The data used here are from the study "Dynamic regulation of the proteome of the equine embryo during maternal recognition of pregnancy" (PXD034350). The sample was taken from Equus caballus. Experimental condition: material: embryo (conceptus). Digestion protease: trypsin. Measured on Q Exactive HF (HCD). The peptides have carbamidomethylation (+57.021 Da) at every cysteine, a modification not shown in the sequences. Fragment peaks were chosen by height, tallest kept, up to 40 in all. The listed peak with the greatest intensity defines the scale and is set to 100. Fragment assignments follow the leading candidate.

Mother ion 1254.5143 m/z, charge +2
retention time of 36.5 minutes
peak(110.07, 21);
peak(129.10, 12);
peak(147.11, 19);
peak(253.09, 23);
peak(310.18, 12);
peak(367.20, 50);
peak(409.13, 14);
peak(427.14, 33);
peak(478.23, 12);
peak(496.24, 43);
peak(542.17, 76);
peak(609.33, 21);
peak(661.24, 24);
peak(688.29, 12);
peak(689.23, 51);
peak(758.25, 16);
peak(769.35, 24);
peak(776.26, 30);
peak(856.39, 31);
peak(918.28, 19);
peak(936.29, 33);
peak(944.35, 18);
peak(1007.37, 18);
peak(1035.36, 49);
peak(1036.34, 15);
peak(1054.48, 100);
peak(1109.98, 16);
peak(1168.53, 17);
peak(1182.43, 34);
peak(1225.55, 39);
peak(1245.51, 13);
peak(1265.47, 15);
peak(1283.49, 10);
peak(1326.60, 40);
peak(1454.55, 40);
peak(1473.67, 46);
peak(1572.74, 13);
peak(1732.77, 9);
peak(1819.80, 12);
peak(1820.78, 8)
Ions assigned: 147.11 [y1]; 310.18 [y2]; 367.20 [y3]; 496.24 [y4]; 609.33 [y5]; 769.35 [y6]; 856.39 [y7]; 1054.48 [y9]; 1168.53 [y10]; 1225.55 [y11]; 1326.60 [y12]; 1473.67 [y13]; 1572.74 [y14]; 1732.77 [y15]; 1819.80 [y16]; 1109.98 [y19²⁺]; 427.14 [b3]; 542.17 [b4]; 689.23 [b5]; 776.26 [b6]; 936.29 [b7]; 1035.36 [b8]; 1182.43 [b9]; 1283.49 [b10]; 1454.55 [b12]; 129.10 [y1-H2O]; 478.23 [y4-H2O]; 409.13 [b3-H2O]; 758.25 [b6-H2O]; 918.28 [b7-H2O]; 1265.47 [b10-H2O]; 661.24 [a5]; 1007.37 [a8]; 1245.51 [precursor-H2O²⁺]; 253.09 [internal DH]; 688.29 [internal PTSCIE]; 110.07 [imm(H)]
Assignment: (carb)-MDHDFSCVFTGNPTSCIEGYK - probable, 90%
Modified residues: carbamylation on the N-terminus
Formula: C106H154N28O37S3
Theoretical neutral mass: 2507.0192 Da
Precursor error: -2.0 ppm
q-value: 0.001
Neutral mass: 2507.014 Da